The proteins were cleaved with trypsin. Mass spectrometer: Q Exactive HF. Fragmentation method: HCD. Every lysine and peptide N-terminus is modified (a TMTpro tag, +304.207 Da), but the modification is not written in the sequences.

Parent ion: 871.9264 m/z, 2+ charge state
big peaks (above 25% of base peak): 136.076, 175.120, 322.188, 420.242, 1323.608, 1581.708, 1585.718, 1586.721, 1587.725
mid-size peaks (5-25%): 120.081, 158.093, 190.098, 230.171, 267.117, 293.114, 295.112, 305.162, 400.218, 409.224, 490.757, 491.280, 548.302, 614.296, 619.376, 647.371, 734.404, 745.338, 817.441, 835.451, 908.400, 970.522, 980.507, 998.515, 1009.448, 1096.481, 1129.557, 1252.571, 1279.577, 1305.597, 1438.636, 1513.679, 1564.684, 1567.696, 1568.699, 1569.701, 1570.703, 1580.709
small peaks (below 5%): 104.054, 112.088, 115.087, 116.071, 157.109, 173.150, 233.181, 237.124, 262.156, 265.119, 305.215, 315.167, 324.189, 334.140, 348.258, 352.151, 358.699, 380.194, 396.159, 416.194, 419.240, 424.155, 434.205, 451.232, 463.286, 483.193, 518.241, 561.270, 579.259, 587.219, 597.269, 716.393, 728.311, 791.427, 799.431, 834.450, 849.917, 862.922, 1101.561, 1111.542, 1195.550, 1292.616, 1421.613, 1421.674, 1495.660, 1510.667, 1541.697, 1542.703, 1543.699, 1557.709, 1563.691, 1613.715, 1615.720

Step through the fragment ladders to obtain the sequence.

Precursor neutral mass is 1741.838 Da (m/z 871.9264, charge state 2+).

y-ion series, C-terminus onward, starting at 19.018 (water plus a proton):
y1 175.120: +156.102 = R
y2 322.188: +147.068 = F
y3 451.232: +129.044 = E
y4 614.296: +163.064 = Y
y5 745.338: +131.042 = M
y6 908.400: +163.062 = Y
y7 1009.448: +101.048 = T
y8 1096.481: +87.033 = S
y9 1195.550: +99.069 = V
y10 1252.571: +57.021 = G
y11 1323.608: +71.037 = A
Difference between MH+ and the last y ion: 419.24 = D with the terminal +304.21

Here is the b series, read from the N-terminus and starting from a proton (1.007):
b1 420.242: +419.235 = D with the terminal +304.21
b2 491.280: +71.038 = A
b3 548.302: +57.022 = G
b4 647.371: +99.069 = V
b5 734.404: +87.033 = S
b6 835.451: +101.047 = T
b7 998.515: +163.064 = Y
b8 1129.557: +131.042 = M
b9 1292.616: +163.059 = Y
b10 1421.674: +129.058 = E
Gap from the last b ion to MH+ - H2O: 303.16 = a gap that may be F + R (this step gives no order)

The peptide DAGVSTYMYEFR is the match, with a theoretical mass of 1741.831 Da.

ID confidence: secure, 99%
Fragment matches: 104.054: imm M | 112.088: imm R-NH3 | 120.081: imm F | 136.076: imm Y | 157.109: y1-H2O | 158.093: y1-NH3 | 175.120: y1 | 237.124: int(TY-CO) | 265.119: int(TY) | 267.117: int(YM-CO) | 293.114: int(YE) | 295.112: int(YM) | 305.162: y2-NH3 | 305.215: tag ion | 315.167: int(AGVS) | 322.188: y2 | 334.140: int(STY-H2O) | 352.151: int(STY) | 396.159: int(TYM) | 420.242: b1 | 424.155: int(MYE) | 434.205: y3-NH3 | 451.232: y3 | 463.286: a2 | 483.193: int(STYM) | 491.280: b2 | 548.302: b3 | 587.219: int(YMYE) | 597.269: y4-NH3 | 614.296: y4 | 619.376: a4 | 647.371: b4 | 716.393: b5-H2O | 728.311: y5-NH3 | 734.404: b5 | 745.338: y5 | 817.441: b6-H2O | 835.451: b6 | 862.922: parent-H2O++ | 908.400: y6 | 970.522: a7 | 980.507: b7-H2O | 998.515: b7 | 1009.448: y7 | 1096.481: y8 | 1101.561: a8 | 1111.542: b8-H2O | 1129.557: b8 | 1195.550: y9 | 1252.571: y10 | 1292.616: b9 | 1305.597: y11-H2O | 1323.608: y11 | 1421.674: b10